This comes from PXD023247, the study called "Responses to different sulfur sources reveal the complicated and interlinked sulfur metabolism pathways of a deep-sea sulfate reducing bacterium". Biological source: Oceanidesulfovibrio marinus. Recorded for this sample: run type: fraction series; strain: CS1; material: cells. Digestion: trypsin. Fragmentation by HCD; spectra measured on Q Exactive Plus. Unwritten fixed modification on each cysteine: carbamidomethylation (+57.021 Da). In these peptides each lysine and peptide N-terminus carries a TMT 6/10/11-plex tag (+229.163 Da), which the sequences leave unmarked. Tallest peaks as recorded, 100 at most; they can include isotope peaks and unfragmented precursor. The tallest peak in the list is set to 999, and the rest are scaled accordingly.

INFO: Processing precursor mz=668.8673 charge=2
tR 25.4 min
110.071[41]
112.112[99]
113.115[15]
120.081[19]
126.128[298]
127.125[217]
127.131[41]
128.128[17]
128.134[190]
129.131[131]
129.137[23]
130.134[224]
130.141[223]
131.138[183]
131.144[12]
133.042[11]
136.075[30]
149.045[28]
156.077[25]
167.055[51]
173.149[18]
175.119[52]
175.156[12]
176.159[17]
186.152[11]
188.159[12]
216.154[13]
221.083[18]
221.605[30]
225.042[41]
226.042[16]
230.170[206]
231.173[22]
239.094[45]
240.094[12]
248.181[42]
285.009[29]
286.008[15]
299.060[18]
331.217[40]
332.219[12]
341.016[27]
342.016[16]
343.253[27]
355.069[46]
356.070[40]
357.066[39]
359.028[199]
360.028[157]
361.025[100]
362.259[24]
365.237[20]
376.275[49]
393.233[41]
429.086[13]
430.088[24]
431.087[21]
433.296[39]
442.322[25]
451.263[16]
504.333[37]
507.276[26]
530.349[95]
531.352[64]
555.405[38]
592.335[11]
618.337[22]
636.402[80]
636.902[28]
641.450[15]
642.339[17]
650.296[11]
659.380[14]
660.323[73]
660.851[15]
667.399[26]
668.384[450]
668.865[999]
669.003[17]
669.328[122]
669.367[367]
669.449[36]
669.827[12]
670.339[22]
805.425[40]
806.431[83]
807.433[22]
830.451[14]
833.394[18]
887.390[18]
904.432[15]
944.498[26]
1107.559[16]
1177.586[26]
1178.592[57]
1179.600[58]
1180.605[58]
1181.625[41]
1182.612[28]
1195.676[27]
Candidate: YNYYAGK
Posterior probability: 90%
Modifications: only the fixed ones | Precursor mass error: -2.1 ppm | Cleavages seen: 5 of 6 | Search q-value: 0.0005 | Protein match: Rubrerythrin (DQK91_18450, A0A6P1ZBI9) | Location: 30-36 | Taxon: Oceanidesulfovibrio marinus | Measured neutral mass: 1335.720 Da | Residues whose order the peaks leave open: none
Identified fragments: 126.128: reporter | 127.125: reporter | 127.131: reporter | 128.128: reporter | 128.134: reporter | 129.131: reporter | 129.137: reporter | 130.134: reporter | 130.141: reporter | 131.138: reporter | 131.144: reporter | 136.075: imm(Y) | 230.170: intact tag | 231.173: intact tag 13C | 365.237: a1 | 376.275: y1 | 393.233: b1 | 433.296: y2 | 504.333: y3 | 507.276: b2 | 642.339: a3 | 668.865: precursor++ | 669.367: precursor++ 13C | 830.451: y5 | 833.394: b4 | 904.432: b5 | 944.498: y6